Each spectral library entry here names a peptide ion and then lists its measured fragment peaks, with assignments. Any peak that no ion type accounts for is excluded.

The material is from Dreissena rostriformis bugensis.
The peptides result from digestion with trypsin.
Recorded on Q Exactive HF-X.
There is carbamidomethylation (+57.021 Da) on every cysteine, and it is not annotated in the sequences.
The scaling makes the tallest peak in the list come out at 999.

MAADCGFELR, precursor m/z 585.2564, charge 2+
(104.0532; 541) [imm(M)]
(120.0810; 608) [imm(F)]
(133.0433; 230) [imm(C(cam))]
(175.0903; 999) [a2]
(175.1187; 896) [y1]
(203.0852; 671) [b2]
(288.2033; 259) [y2]
(621.3333; 446) [y5]
(781.3639; 569) [y6]
(896.3947; 469) [y7]
(967.4261; 640) [y8]
(1038.4636; 292) [y9]
Est. probability: 0.99

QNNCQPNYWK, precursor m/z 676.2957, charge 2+
(101.0715; 175) [a1]
(129.1024; 443) [y1-18]
(130.0866; 208) [y1-17]
(136.0759; 599) [imm(Y)]
(147.1130; 388) [y1]
(159.0916; 284) [imm(W)]
(212.1035; 190) [PN internal]
(225.0988; 130) [b2-18]
(226.0824; 283) [b2-17]
(243.1091; 109) [b2]
(333.1925; 523) [y2]
(340.1255; 299) [b3-17]
(357.1525; 302) [b3]
(375.1665; 346) [PNY internal]
(496.2568; 173) [y3]
(500.1516; 167) [b4-17]
(561.2487; 118) [PNYW internal]
(610.2990; 127) [y4]
(627.2333; 240) [b5-18]
(667.2895; 221) [precursor-18(2+)]
(707.3517; 999) [y5]
(818.3877; 314) [y6-17]
(838.3210; 161) [b7-18]
(995.4340; 131) [y7]
(1001.3875; 129) [b8-18]
(1109.4742; 130) [y8]
Est. probability: 0.99

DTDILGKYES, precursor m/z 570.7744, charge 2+
(102.0552; 44) [imm(E)]
(106.0501; 212) [y1]
(136.0756; 206) [imm(Y)]
(186.1237; 428) [GK internal]
(189.0869; 531) [a2]
(199.0714; 556) [b2-18]
(199.1806; 48) [IL-28 internal]
(201.1234; 288) [DI-28 internal]
(217.0820; 466) [b2]
(227.1754; 39) [IL internal]
(229.1181; 145) [DI internal]
(265.1188; 72) [YE-28 internal]
(293.1131; 235) [YE internal]
(299.2075; 204) [LGK internal]
(314.0981; 722) [b3-18]
(330.1656; 34) [TDI internal]
(332.1086; 999) [b3]
(342.2030; 39) [DIL internal]
(349.1870; 142) [GKY internal]
(380.1436; 74) [y3-18]
(398.1543; 70) [y3]
(417.1973; 170) [a4]
(421.2083; 35) [KYE internal]
(427.1825; 40) [b4-18]
(445.1931; 202) [b4]
(462.2714; 255) [LGKY internal]
(478.2296; 179) [GKYE internal]
(526.2506; 130) [y4]
(558.2762; 39) [b5]
(565.2637; 52) [y5-18]
(583.2709; 437) [y5]
(678.3427; 64) [y6-18]
(696.3547; 329) [y6]
(809.4369; 46) [y7]
(888.4453; 44) [b8-18]
(906.4490; 66) [b8]
(924.4697; 50) [y8]
Est. probability: 0.99

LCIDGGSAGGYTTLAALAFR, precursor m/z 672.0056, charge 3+
(120.0809; 534) [imm(F)]
(136.0757; 924) [imm(Y)]
(157.1325; 100) [LA-28 internal]
(175.1192; 235) [y1]
(185.0917; 93) [TT-18 internal]
(185.1290; 162) [LA internal]
(203.1010; 94) [TT internal]
(219.1139; 86) [AF internal]
(246.1271; 206) [a2]
(274.1215; 477) [b2]
(305.1605; 77) [y2-17]
(322.1865; 110) [y2]
(393.2242; 239) [y3]
(502.2360; 90) [b4]
(506.3094; 318) [y4]
(577.3464; 520) [y5]
(648.3852; 999) [y6]
(761.4678; 448) [y7]
(862.5218; 330) [y8]
(888.3820; 135) [b10]
(963.5571; 266) [y9]
Est. probability: 0.99